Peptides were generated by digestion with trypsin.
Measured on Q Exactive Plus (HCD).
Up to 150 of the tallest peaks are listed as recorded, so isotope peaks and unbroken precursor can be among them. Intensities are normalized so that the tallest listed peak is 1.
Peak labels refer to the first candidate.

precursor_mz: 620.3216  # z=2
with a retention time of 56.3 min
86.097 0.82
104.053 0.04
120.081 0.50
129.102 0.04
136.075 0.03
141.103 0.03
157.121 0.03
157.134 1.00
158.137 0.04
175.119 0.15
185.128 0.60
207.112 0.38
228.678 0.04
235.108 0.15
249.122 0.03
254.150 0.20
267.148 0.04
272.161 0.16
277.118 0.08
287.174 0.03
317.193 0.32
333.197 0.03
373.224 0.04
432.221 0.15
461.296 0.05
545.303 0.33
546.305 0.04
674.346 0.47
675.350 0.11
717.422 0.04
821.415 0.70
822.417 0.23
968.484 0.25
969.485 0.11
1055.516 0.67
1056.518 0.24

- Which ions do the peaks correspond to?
  m/z 86.097: imm L/I
m/z 120.081: imm F
m/z 157.134: a2
m/z 158.137: a2 isotope
m/z 175.119: y1
m/z 185.128: b2
m/z 207.112: int. SF-CO
m/z 235.108: int. SF
m/z 249.122: int. FE-CO
m/z 254.150: b3-H2O
m/z 272.161: b3
m/z 277.118: int. FE
m/z 317.193: y3
m/z 432.221: y4
m/z 545.303: y5
m/z 546.305: y5 isotope
m/z 674.346: y6
m/z 675.350: y6 isotope
m/z 821.415: y7
m/z 822.417: y7 isotope
m/z 968.484: y8
m/z 969.485: y8 isotope
m/z 1055.516: y9
m/z 1056.518: y9 isotope

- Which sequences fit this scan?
  ALSFFELDAAR [99%]

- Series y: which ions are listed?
  y1, y3, y4, y5, y6, y7, y8 and y9.

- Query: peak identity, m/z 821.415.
  The peak at m/z 821.415 is assigned to y7, which represents the last 7 residues (FELDAAR), charge 1+.